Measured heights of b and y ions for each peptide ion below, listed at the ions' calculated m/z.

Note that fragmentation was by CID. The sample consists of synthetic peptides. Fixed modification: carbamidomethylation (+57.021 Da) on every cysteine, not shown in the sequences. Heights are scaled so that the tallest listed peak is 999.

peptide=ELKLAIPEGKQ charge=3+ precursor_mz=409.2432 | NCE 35
279.648 999 y_5++
332.193 20 y_3+
334.721 40 b_6++
461.235 20 y_4+
492.298 100 y_9++
548.840 50 y_10++
555.350 10 b_5+
558.288 210 y_5+
668.434 90 b_6+

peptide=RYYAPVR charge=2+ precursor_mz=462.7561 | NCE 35
175.119 769 y_1+
274.187 20 y_2+
277.640 20 b_4++
303.174 80 y_5++
320.172 60 b_2+
326.166 60 b_5++
371.240 130 y_3+
375.700 80 b_6++
384.706 30 y_6++
442.277 240 y_4+
483.235 80 b_3+
554.272 739 b_4+
605.341 410 y_5+
651.325 40 b_5+
750.393 999 b_6+
768.404 629 y_6+

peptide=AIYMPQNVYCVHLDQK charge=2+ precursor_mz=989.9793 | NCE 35
348.192 130 b_3+
390.198 50 y_3+
479.232 30 b_4+
503.282 70 y_4+
640.341 200 y_5+
702.340 10 y_11++
704.344 20 b_6+
739.410 70 y_6+
750.867 999 y_12++
816.387 420 y_13++
818.387 30 b_7+
897.919 380 y_14++
899.440 200 y_7+
916.927 20 b_15++
917.455 130 b_8+
954.461 30 y_15++
1062.504 400 y_8+
1080.518 40 b_9+
1161.572 90 y_9+
1240.549 30 b_10+
1275.615 130 y_10+
1339.617 80 b_11+
1403.674 20 y_11+
1476.676 80 b_12+
1500.726 729 y_12+
1589.760 70 b_13+
1631.767 30 y_13+
1704.787 170 b_14+

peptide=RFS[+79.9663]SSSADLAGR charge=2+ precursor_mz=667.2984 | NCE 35
232.140 30 y_2+
301.666 20 y_6++
303.178 50 y_3+
304.177 190 b_2+
366.639 10 b_6++
416.262 999 y_4+
432.215 10 y_9++
471.175 30 b_3+
515.714 20 y_10++
516.213 50 b_9++
531.289 80 y_5+
551.732 40 b_10++
558.207 70 b_4+
580.243 30 b_11++
589.248 60 y_11++
602.326 110 y_6+
645.239 140 b_5+
689.358 130 y_7+
732.271 60 b_6+
776.390 140 y_8+
803.308 50 b_7+
863.422 589 y_9+
918.335 350 b_8+
1030.420 150 y_10+
1031.419 100 b_9+
1102.456 80 b_10+
1159.478 30 b_11+
1177.489 30 y_11+

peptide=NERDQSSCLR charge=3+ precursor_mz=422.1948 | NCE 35
175.119 105 y_1+
244.093 158 b_2+
258.114 53 b_4++
268.136 210 y_4++
288.203 158 y_2+
311.652 263 y_5++
322.143 421 b_5++
365.659 263 b_6++
375.682 105 y_6++
400.194 526 b_3+
409.175 158 b_7++
448.234 579 y_3+
511.246 999 y_8++
515.221 105 b_4+
535.266 736 y_4+
545.733 53 b_9++
575.767 368 y_9++
622.298 315 y_5+
643.279 158 b_5+

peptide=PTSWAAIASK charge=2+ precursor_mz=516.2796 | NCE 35
199.108 180 b_2+
234.145 50 y_2+
286.140 40 b_3+
305.182 120 y_3+
418.266 80 y_4+
467.753 10 y_9++
472.219 60 b_4+
489.303 170 y_5+
543.256 30 b_5+
560.340 270 y_6+
614.293 60 b_6+
727.377 50 b_7+
746.420 260 y_7+
798.414 40 b_8+
833.452 999 y_8+
885.446 20 b_9+
934.499 250 y_9+

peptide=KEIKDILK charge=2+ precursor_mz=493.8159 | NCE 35
147.113 143 y_1+
244.658 143 y_4++
258.145 71 b_2+
260.197 178 y_2+
364.221 107 b_6++
365.247 71 y_6++
371.229 178 b_3+
373.281 535 y_3+
420.763 392 b_7++
429.768 214 y_7++
488.308 143 y_4+
499.324 71 b_4+
614.351 321 b_5+
616.403 214 y_5+
727.435 178 b_6+
729.487 606 y_6+
840.519 820 b_7+
858.529 999 y_7+

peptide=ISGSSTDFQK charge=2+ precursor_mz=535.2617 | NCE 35
201.123 230 b_2+
258.145 60 b_3+
275.171 50 y_2+
345.177 70 b_4+
363.177 30 y_6++
406.693 20 y_7++
422.240 110 y_3+
432.209 20 b_5+
435.204 60 y_8++
478.720 110 y_9++
638.314 150 y_5+
648.284 80 b_7+
725.346 250 y_6+
795.352 30 b_8+
812.378 110 y_7+
869.400 999 y_8+
923.411 70 b_9+
956.432 430 y_9+

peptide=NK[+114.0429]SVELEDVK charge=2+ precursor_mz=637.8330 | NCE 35
246.181 150 y_2+
357.188 380 b_2+
361.208 80 y_3+
444.220 100 b_3+
457.733 20 b_7++
490.251 90 y_4+
515.246 30 b_8++
543.289 110 b_4+
564.780 20 b_9++
580.812 629 y_9++
603.335 150 y_5+
672.331 70 b_5+
732.377 280 y_6+
785.415 90 b_6+
831.446 230 y_7+
914.458 70 b_7+
918.478 999 y_8+
1029.485 190 b_8+
1128.553 90 b_9+

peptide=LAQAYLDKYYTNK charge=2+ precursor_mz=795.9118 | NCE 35
261.156 123 y_2+
313.187 219 b_3+
362.203 246 y_3+
384.224 178 b_4+
452.250 27 b_8++
522.772 27 y_8++
525.267 342 y_4+
533.782 27 b_9++
547.287 274 b_5+
604.303 68 y_9++
615.314 68 b_10++
639.822 137 y_10++
660.372 219 b_6+
665.838 68 b_11++
688.330 520 y_5+
703.851 848 y_11++
722.859 41 b_12++
739.370 561 y_12++
775.398 438 b_7+
816.425 794 y_6+
903.493 82 b_8+
931.452 766 y_7+
1044.536 999 y_8+
1066.557 370 b_9+
1207.599 794 y_9+
1229.620 397 b_10+
1278.636 534 y_10+
1330.668 219 b_11+
1406.695 41 y_11+
1444.711 96 b_12+

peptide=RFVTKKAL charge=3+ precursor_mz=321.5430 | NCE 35
132.102 149 y_1+
203.139 45 y_2+
230.168 104 y_4++
252.650 30 b_4++
280.692 343 y_5++
304.177 790 b_2+
330.226 30 y_6++
331.234 164 y_3+
380.745 760 b_6++
403.245 611 b_3+
403.760 134 y_7++
416.264 999 b_7++
459.329 328 y_4+
504.293 104 b_4+
560.377 209 y_5+
632.388 179 b_5+